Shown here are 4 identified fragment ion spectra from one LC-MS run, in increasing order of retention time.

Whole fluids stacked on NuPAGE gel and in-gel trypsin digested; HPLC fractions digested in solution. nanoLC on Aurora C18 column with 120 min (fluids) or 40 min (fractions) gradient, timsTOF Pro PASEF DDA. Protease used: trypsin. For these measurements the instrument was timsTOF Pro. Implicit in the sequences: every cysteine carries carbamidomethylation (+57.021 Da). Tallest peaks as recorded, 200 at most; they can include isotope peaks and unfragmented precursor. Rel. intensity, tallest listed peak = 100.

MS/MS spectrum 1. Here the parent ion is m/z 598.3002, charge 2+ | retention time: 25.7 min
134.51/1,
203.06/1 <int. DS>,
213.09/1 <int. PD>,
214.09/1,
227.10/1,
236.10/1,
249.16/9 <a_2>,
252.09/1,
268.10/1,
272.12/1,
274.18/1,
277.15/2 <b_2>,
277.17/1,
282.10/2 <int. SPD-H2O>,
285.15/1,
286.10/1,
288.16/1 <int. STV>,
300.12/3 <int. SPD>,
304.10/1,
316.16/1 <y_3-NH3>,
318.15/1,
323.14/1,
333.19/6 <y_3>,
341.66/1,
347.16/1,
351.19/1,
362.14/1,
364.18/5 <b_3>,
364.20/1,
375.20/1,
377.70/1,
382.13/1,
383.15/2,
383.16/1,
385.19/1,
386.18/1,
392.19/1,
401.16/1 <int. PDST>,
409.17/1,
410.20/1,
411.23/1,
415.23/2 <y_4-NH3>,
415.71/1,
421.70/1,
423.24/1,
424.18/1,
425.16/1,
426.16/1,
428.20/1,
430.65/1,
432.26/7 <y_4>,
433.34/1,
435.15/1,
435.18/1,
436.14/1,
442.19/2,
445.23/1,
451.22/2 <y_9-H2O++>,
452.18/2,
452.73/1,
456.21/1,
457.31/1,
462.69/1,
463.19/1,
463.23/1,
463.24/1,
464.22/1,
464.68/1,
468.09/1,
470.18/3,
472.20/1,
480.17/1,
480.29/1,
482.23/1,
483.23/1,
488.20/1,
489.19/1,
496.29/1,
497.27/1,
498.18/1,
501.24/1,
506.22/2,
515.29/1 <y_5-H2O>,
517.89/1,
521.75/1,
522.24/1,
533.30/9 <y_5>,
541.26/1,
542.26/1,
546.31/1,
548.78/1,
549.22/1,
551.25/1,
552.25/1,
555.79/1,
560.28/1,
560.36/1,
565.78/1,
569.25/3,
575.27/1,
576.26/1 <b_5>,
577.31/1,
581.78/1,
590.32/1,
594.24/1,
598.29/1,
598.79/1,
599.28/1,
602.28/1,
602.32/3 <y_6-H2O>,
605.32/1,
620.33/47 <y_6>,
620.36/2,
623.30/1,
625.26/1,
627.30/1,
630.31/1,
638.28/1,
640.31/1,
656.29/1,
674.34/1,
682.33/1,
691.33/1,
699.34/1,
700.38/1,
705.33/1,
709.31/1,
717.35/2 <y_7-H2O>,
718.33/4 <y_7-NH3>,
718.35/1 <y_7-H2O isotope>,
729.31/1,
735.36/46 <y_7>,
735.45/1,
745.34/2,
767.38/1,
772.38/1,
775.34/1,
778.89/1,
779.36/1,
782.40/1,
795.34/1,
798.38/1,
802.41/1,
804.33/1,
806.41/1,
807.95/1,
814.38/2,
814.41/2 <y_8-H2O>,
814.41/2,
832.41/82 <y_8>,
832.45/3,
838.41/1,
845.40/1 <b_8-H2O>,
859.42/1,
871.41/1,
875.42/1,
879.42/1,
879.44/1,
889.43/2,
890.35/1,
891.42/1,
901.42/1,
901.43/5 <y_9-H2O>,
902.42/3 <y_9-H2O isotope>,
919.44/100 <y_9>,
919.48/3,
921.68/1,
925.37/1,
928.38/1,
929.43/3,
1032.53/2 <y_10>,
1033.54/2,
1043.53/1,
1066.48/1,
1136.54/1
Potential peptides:
1) YISPDSTVSAR - near certain
Mods: none | Molecular formula: C51H82N14O19

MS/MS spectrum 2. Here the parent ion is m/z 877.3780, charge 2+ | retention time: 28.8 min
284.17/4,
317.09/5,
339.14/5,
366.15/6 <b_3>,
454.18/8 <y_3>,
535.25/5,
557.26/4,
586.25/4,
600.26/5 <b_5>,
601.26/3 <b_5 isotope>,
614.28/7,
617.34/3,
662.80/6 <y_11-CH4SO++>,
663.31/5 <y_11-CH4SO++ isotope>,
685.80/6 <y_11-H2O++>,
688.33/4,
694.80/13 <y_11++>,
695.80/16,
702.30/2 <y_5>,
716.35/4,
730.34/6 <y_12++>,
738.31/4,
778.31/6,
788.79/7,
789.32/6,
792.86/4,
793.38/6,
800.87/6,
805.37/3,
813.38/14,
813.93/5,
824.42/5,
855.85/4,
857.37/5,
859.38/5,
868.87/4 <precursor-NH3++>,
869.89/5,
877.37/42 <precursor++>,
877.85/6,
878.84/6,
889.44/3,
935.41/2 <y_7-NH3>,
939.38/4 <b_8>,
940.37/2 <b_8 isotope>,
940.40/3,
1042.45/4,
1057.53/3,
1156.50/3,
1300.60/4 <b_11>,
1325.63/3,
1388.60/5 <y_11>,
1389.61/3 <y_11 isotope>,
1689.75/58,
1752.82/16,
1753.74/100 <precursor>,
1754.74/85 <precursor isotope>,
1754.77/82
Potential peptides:
1) M[Oxidation]FAPHSDHITFM[Oxidation]CK - very likely
Mods: oxidation on M1 and oxidation on M12 | Molecular formula: C76H112N20O22S3

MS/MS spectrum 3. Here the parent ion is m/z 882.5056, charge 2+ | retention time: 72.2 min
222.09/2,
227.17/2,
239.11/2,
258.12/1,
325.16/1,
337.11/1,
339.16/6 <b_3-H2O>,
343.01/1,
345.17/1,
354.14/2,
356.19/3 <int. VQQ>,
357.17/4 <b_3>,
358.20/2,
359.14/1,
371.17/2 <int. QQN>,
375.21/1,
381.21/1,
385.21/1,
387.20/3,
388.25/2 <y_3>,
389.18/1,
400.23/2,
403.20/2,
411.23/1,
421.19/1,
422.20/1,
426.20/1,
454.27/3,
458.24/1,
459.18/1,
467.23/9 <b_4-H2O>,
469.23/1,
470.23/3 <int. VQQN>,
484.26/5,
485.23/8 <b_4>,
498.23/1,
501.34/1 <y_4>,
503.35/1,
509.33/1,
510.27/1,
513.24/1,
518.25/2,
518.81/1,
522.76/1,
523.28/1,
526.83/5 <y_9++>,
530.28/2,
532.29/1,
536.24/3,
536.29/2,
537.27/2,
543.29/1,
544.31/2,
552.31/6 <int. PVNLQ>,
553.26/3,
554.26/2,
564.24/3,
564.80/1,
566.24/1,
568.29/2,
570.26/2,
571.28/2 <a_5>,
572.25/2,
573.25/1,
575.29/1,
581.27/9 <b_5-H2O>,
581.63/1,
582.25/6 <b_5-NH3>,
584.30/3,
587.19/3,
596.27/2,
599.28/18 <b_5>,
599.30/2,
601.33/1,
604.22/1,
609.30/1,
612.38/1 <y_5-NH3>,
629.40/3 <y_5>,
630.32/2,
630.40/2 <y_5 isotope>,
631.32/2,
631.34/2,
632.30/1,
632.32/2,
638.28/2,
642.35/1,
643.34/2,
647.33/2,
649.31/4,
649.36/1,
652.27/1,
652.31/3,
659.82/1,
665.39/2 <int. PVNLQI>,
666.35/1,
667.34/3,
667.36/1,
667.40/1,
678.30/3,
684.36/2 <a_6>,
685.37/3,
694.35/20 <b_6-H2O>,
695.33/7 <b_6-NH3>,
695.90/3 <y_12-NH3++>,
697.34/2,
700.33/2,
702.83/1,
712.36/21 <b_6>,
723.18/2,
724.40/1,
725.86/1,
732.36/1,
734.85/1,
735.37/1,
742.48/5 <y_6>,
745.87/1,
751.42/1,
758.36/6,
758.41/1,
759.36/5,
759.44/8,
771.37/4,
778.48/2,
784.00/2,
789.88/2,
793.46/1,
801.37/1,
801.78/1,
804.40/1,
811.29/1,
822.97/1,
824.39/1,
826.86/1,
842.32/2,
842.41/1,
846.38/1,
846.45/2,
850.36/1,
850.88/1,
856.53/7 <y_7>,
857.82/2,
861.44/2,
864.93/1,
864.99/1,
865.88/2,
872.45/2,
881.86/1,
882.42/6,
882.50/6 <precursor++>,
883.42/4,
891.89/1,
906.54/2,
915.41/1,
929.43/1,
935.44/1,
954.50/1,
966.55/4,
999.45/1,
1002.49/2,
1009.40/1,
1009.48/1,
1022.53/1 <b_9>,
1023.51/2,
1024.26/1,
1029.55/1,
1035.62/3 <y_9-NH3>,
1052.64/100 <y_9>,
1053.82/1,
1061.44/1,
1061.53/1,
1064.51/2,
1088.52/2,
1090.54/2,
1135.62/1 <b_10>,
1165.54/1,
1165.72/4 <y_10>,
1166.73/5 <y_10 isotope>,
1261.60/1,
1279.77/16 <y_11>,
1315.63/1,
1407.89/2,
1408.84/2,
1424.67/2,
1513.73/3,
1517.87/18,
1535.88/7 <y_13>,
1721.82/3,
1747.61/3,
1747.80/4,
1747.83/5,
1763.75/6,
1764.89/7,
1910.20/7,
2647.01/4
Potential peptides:
1) EVQQNIPVNLQIQLK - near certain
Mods: none | Molecular formula: C78H134N22O24
Another precursor seems to contribute: LLIYTASELESGVPDR, charge 2, m/z 881.96; its peaks: b_2 (227.17), y_3 (387.20), y_5 (543.29), y_7 (759.36), y_8 (872.45), y_10 (1088.52)

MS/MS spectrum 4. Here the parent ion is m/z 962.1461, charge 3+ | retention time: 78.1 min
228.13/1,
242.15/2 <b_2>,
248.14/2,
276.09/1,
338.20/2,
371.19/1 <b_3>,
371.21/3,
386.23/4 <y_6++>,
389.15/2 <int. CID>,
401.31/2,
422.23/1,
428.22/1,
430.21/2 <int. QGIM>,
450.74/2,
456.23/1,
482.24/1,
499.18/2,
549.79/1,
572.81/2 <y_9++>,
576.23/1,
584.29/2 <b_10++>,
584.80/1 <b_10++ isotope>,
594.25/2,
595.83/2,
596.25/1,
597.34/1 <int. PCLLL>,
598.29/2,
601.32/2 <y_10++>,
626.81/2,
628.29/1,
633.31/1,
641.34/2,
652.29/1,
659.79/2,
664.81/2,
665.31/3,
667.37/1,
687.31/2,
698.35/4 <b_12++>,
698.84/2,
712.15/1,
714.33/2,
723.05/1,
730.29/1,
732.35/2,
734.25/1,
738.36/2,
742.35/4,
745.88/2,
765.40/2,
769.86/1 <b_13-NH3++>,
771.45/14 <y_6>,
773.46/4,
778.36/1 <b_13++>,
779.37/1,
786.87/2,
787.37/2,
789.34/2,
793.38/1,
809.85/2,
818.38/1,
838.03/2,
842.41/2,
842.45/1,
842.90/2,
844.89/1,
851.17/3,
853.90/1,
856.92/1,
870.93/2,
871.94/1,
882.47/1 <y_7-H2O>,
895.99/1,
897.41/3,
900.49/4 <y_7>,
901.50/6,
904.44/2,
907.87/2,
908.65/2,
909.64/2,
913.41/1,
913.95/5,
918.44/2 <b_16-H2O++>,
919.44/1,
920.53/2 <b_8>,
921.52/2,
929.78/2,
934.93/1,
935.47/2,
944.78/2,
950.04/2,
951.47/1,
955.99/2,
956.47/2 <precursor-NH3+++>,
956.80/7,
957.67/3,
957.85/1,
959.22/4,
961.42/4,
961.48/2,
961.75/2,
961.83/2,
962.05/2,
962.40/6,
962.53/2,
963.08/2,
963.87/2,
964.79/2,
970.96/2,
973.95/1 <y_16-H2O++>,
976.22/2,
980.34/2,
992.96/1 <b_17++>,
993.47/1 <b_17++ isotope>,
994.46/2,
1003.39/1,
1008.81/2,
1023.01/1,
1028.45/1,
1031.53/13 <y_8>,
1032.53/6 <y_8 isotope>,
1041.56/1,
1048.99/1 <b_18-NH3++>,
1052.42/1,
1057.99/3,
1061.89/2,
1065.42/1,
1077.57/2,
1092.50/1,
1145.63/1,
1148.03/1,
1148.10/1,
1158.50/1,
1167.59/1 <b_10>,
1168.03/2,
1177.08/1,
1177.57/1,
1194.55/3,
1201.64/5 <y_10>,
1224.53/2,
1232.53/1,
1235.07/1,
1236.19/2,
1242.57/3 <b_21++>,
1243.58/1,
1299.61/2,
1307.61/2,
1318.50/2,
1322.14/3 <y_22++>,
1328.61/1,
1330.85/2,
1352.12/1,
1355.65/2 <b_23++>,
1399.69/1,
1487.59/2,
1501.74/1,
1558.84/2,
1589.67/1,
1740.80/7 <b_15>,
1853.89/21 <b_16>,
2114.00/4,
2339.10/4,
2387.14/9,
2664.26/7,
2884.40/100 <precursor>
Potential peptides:
1) LQEKPPQVSCIDCQGIMEPCLLLR - very likely
Mods: only the fixed ones | Molecular formula: C122H206N34O38S4